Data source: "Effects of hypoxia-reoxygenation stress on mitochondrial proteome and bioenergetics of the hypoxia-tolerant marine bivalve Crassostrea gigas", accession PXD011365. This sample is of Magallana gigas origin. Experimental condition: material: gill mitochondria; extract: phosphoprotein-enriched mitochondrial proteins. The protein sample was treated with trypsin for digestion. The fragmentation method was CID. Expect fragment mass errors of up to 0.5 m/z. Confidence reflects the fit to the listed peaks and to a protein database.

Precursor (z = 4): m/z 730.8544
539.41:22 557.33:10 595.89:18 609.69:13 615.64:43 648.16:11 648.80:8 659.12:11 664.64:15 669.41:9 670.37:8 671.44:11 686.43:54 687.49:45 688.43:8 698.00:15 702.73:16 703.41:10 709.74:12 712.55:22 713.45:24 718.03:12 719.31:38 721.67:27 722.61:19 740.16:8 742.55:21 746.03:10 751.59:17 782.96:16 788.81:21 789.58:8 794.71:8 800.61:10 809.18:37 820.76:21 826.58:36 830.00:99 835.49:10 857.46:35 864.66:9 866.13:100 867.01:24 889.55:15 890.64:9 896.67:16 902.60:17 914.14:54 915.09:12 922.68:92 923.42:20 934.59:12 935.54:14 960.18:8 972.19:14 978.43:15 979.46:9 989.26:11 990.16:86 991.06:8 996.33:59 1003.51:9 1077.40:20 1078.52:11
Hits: {"DTNLLEEYVLNDQGAVFQGSSDHIGAK": "very high"}
Formula: C126H194N34O46 | Calculated mass: 2919.3886 Da | Precursor mass error: -0.1 ppm | Bonds covered: 9 of 26 | Precursor neutral mass: 2919.388 Da
Ion assignments: b(5) = 557.33, y(18)^3+ = 615.64, y(13)^2+ = 659.12, b(6) = 686.43, y(15)^2+ = 751.59, y(16)^2+ = 809.18, y(23)^3+ = 826.58, y(17)^2+ = 866.13, y(18)^2+ = 922.68, y(19)^2+ = 972.19, b(8) = 978.43, b(8) isotope = 979.46, b(9) = 1077.40, b(9) isotope = 1078.52